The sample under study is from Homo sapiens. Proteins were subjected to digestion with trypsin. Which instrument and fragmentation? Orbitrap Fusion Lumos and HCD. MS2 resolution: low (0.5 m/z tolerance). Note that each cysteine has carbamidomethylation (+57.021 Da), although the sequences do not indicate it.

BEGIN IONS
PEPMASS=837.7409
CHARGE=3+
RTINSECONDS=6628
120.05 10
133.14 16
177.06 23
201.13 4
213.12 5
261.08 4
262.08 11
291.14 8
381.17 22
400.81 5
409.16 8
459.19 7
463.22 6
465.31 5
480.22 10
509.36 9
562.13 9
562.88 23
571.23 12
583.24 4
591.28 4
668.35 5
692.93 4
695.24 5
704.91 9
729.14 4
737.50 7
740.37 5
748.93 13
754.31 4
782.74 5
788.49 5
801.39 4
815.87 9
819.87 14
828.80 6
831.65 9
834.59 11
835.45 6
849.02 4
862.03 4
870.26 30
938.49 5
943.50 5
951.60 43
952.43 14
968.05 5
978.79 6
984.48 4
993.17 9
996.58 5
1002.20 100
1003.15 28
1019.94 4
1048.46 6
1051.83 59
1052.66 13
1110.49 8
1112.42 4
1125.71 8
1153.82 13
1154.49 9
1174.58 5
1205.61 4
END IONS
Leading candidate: GFGFVTYATVEEVDAAMNARPHK picked at isotope +1
Confidence: 30%
Other possibilities: GFGFVTYATVEEVDAAMN(deam)ARPHK 10%
Observed mass: 2510.201 Da (M+1 peak)
Peak assignments (top candidate):
y3: 381.17
y10: 1110.49
y15++: 834.59
y16++: 870.26
y17++: 951.60
y18++: 1002.20
y19++: 1051.83
y21++: 1153.82
b3: 262.08
b4: 409.16
y18-H2O++: 993.17
b7-H2O: 754.31
b11-H2O: 1154.49
a2: 177.06
a5: 480.22
parent-H2O+++: 831.65
F immonium: 120.05